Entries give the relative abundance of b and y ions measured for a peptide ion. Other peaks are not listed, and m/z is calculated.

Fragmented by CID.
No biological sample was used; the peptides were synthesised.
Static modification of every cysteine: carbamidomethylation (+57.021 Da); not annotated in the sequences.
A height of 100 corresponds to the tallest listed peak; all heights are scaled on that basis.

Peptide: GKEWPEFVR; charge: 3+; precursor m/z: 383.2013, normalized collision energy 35
158.09: 1 = b3++ / 175.12: 3 = y1+ / 186.12: 5 = b2+ / 211.13: 12 = y3++
251.13: 6 = b4++ / 274.19: 19 = y2+ / 299.65: 39 = b5++ / 315.17: 23 = b3+
324.18: 35 = y5++ / 364.17: 100 = b6++ / 417.22: 3 = y6++ / 421.26: 84 = y3+
437.71: 15 = b7++ / 481.74: 2 = y7++ / 487.24: 2 = b8++ / 501.25: 31 = b4+
545.79: 1 = y8++ / 550.30: 20 = y4+ / 598.30: 2 = b5+ / 647.35: 3 = y5+
727.34: 5 = b6+ / 874.41: 1 = b7+

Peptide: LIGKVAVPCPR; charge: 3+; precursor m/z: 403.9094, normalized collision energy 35
136.59: 1 = y2++ / 175.12: 1 = y1+ / 206.65: 1 = b4++ / 216.60: 1 = y3++
227.18: 17 = b2+ / 256.18: 1 = b5++ / 265.13: 99 = y4++ / 272.17: 5 = y2+
284.20: 1 = b3+ / 291.70: 1 = b6++ / 314.67: 2 = y5++ / 341.24: 57 = b7++
350.18: 1 = y6++ / 389.76: 2 = b8++ / 412.29: 1 = b4+ / 432.20: 4 = y3+
469.78: 2 = b9++ / 492.28: 100 = y9++ / 511.36: 1 = b5+ / 518.30: 1 = b10++
529.26: 62 = y4+ / 548.82: 9 = y10++ / 582.40: 6 = b6+ / 628.32: 1 = y5+
681.47: 32 = b7+ / 699.36: 1 = y6+ / 778.52: 1 = b8+ / 798.43: 1 = y7+

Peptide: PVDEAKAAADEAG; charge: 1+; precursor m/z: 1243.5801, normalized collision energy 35
391.15: 1 = y4+ / 441.20: 5 = b4+ / 512.24: 13 = b5+ / 533.22: 1 = y6+
604.26: 1 = y7+ / 640.33: 20 = b6+ / 711.37: 21 = b7+ / 732.35: 12 = y8+
782.40: 33 = b8+ / 803.39: 11 = y9+ / 853.44: 48 = b9+ / 932.43: 12 = y10+
968.47: 61 = b10+ / 1047.46: 9 = y11+ / 1097.51: 73 = b11+ / 1146.53: 2 = y12+
1168.55: 100 = b12+

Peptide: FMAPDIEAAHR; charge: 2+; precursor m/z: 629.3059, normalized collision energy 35
279.12: 19 = b2+ / 312.18: 3 = y2+ / 348.69: 1 = y6++ / 350.15: 13 = b3+
383.21: 4 = y3+ / 406.21: 2 = y7++ / 447.21: 1 = b4+ / 454.73: 92 = y8++
490.25: 100 = y9++ / 555.77: 7 = y10++ / 562.23: 3 = b5+ / 583.29: 15 = y5+
675.32: 5 = b6+ / 696.38: 10 = y6+ / 804.36: 3 = b7+ / 811.41: 6 = y7+
875.40: 2 = b8+ / 908.46: 75 = y8+ / 946.43: 2 = b9+ / 979.50: 25 = y9+
1083.49: 4 = b10+ / 1110.54: 1 = y10+